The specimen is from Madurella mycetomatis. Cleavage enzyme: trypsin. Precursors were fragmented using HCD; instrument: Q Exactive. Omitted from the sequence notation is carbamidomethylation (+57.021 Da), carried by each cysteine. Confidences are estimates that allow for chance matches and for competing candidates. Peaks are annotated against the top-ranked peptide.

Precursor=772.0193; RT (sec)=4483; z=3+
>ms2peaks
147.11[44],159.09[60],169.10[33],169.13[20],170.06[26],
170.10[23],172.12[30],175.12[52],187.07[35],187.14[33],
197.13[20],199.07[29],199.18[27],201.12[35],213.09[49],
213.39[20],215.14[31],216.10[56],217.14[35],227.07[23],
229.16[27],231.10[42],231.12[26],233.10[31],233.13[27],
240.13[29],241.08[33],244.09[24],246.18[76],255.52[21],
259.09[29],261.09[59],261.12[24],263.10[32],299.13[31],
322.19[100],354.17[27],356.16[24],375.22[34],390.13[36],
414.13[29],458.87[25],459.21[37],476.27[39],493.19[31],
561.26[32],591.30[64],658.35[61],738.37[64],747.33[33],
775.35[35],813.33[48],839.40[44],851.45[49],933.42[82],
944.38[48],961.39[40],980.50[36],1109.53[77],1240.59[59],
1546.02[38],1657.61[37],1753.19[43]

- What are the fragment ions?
  147.11 y1
229.16 y2-17
240.13 b2-17
246.18 y2
375.22 y3
390.13 internal-EEM
476.27 y4
493.19 internal-FDTE
591.30 y5
738.37 y6
813.33 b7-17
851.45 y7
944.38 b8-17
961.39 b8
980.50 y8
1109.53 y9
1240.59 y10

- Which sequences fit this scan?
  QKEGEEEMIMEELFDTEVK
Estimated probability: 0.99

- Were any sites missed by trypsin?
  Yes, 1: after K2.

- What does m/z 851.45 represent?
  m/z 851.45 is y7: the last 7 residues (LFDTEVK), charge 1+.

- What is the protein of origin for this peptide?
  Lipopolysaccharide core heptose(II) kinase RfaY (MMYC01_204081, A0A175WD87), residues 121 to 139.